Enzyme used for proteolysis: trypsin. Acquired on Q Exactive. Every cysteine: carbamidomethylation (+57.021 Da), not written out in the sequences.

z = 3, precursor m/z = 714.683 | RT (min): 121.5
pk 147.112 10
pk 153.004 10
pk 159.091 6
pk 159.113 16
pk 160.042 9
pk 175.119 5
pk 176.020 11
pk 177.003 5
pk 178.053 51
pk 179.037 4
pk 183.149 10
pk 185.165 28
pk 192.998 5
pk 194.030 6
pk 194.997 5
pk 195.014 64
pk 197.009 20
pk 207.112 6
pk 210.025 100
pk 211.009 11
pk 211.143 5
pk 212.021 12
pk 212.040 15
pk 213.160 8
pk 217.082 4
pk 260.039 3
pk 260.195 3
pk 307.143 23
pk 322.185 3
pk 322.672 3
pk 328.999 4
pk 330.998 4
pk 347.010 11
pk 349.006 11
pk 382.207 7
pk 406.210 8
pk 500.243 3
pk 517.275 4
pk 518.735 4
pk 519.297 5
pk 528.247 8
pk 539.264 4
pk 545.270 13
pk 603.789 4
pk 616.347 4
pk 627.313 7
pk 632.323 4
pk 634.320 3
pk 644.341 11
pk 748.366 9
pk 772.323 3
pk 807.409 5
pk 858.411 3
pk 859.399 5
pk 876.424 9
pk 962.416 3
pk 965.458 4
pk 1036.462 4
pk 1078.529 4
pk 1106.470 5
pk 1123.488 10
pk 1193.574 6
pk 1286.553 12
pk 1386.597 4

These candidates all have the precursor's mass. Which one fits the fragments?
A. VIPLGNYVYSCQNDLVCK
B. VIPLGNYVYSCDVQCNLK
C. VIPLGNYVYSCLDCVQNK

Option: A; peptide: VIPLGNYVYSCQNDLVCK. A count of matched b and y ions gives 12 for A, 9 for B and 8 for C.

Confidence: 99%
Explained peaks: 147.112 y1; 185.165 a2; 213.160 b2; 307.143 y2; 382.207 int PLGN; 406.210 y3; 518.735 y8^2; 519.297 y4; 545.270 int PLGNY; 634.320 y5; 644.341 int PLGNYV; 748.366 y6; 858.411 y7-H2O; 859.399 y7-NH3; 876.424 y7; 1036.462 y8; 1106.470 y9-NH3; 1123.488 y9; 1286.553 y10